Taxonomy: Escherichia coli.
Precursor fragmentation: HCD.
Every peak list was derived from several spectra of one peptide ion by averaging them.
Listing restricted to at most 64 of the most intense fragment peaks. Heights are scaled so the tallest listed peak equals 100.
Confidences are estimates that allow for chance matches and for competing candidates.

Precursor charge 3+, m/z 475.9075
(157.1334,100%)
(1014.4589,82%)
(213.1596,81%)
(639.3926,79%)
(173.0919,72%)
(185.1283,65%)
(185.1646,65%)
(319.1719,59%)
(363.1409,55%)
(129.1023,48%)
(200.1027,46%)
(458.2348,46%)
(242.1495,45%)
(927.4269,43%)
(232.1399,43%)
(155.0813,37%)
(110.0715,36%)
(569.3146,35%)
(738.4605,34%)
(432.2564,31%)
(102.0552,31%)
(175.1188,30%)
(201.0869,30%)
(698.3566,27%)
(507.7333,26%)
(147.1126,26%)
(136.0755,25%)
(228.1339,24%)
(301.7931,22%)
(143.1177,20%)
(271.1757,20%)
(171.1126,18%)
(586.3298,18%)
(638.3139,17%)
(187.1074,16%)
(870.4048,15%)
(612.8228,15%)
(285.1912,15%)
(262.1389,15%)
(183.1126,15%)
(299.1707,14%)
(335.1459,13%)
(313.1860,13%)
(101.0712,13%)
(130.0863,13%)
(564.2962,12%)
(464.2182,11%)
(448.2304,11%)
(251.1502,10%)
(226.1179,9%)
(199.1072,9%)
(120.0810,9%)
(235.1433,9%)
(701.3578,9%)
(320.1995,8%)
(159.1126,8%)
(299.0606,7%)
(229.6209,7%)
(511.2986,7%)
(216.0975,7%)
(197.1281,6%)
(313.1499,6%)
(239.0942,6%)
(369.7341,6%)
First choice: IAGAVSGGN(+0.98)EHISGR
How sure: almost certain
Close rivals: nothing close
Modifications: deamidation on N9
Chemical formula: C58H96N20O22
Theoretical neutral mass: 1424.7008 Da
Share of listed intensity explained: 45%
Residues the ladder does not order: I1-A2, G8-N9
Peaks accounted for:
(157.1334,100%) a2
(1014.4589,82%) y10
(213.1596,81%) ?
(639.3926,79%) ?
(173.0919,72%) ?
(185.1283,65%) b2
(185.1646,65%) ?
(319.1719,59%) y3
(363.1409,55%) ?
(129.1023,48%) ?
(200.1027,46%) int. AGA
(458.2348,46%) ?
(242.1495,45%) b3
(927.4269,43%) y9
(232.1399,43%) y2
(155.0813,37%) ?
(110.0715,36%) imm. H
(569.3146,35%) y5
(738.4605,34%) ?
(432.2564,31%) y4
(102.0552,31%) imm. E
(175.1188,30%) y1
(201.0869,30%) ?
(698.3566,27%) y6
(507.7333,26%) y10^2+
(147.1126,26%) ?
(136.0755,25%) ?
(228.1339,24%) int. GAV
(301.7931,22%) ?
(143.1177,20%) ?
(271.1757,20%) ?
(171.1126,18%) ?
(586.3298,18%) ?
(638.3139,17%) ?
(187.1074,16%) ?
(870.4048,15%) y8
(612.8228,15%) ?
(285.1912,15%) a4
(262.1389,15%) ?
(183.1126,15%) ?
(299.1707,14%) int. AGAV
(335.1459,13%) ?
(313.1860,13%) b4
(101.0712,13%) ?
(130.0863,13%) ?
(564.2962,12%) ?
(464.2182,11%) y9^2+
(448.2304,11%) ?
(251.1502,10%) ?
(226.1179,9%) ?
(199.1072,9%) ?
(120.0810,9%) ?
(235.1433,9%) ?
(701.3578,9%) ?
(320.1995,8%) ?
(159.1126,8%) ?
(299.0606,7%) ?
(229.6209,7%) ?
(511.2986,7%) ?
(216.0975,7%) ?
(197.1281,6%) ?
(313.1499,6%) ?
(239.0942,6%) ?
(369.7341,6%) ?